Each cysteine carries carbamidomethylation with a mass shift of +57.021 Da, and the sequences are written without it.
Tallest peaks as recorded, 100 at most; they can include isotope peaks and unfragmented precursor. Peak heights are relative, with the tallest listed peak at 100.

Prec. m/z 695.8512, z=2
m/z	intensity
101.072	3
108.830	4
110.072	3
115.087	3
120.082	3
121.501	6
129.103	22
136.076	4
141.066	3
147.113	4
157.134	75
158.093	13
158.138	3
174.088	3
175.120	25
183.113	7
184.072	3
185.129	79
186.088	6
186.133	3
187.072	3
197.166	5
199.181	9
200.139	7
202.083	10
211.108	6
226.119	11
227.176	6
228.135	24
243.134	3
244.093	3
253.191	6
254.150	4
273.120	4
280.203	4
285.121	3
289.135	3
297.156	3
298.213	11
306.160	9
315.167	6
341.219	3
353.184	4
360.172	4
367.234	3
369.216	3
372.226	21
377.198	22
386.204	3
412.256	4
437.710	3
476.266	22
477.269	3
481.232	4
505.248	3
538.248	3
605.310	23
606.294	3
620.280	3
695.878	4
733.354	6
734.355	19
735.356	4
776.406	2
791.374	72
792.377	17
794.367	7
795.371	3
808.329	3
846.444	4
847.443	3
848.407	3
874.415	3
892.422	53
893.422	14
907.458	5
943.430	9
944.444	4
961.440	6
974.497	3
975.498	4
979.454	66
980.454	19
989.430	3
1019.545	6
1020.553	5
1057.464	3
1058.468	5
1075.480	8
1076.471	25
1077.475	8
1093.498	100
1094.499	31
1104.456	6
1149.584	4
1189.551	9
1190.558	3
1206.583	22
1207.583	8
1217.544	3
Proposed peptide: ALINSTGEEVAMR
Assignment confidence: high
Modified residues: none
Molecular formula: C57H99N17O21S
Calculated monoisotopic mass: 1389.6922 Da
Precursor mass error: -3.1 ppm
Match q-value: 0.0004
Source protein: Prelamin-A/C (LMNA, P02545)
Termini: one end was not made by the enzyme
Order not shown by the fragments: A1-L2
Assignments:
  157.134 a2+
  158.093 y1-NH3+
  158.138 a2+ 13C
  174.088 int. NS-CO
  175.120 y1+
  184.072 int. NS-H2O
  185.129 b2+
  186.133 b2+ 13C
  187.072 int. GE
  199.181 int. LI-CO
  200.139 int. IN-CO
  202.083 int. NS
  227.176 int. LI
  228.135 int. IN
  280.203 b3-H2O+
  289.135 y2-NH3+
  297.156 int. INS-H2O
  298.213 b3+
  306.160 y2+
  315.167 int. INS
  341.219 int. LIN
  360.172 y3-NH3+
  377.198 y3+
  412.256 b4+
  437.710 y8-H2O++
  476.266 y4+
  477.269 y4+ 13C
  538.248 y10-H2O++
  605.310 y5+
  734.355 y6+
  735.356 y6+ 13C
  791.374 y7+
  792.377 y7+ 13C
  874.415 y8-H2O+
  892.422 y8+
  893.422 y8+ 13C
  961.440 y9-H2O+
  979.454 y9+
  980.454 y9+ 13C
  1075.480 y10-H2O+
  1076.471 y10-NH3+
  1077.475 y10-NH3+ 13C
  1093.498 y10+
  1094.499 y10+ 13C
  1189.551 y11-NH3+
  1190.558 y11-NH3+ 13C
  1206.583 y11+
  1207.583 y11+ 13C

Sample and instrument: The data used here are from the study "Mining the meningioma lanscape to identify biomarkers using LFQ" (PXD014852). Organism of origin: Homo sapiens. Conditions of this sample: material: brain tumor tissue; clinical group: meningioma. Proteins were cut into peptides with trypsin. The spectra come from Q Exactive, and fragmentation was by HCD.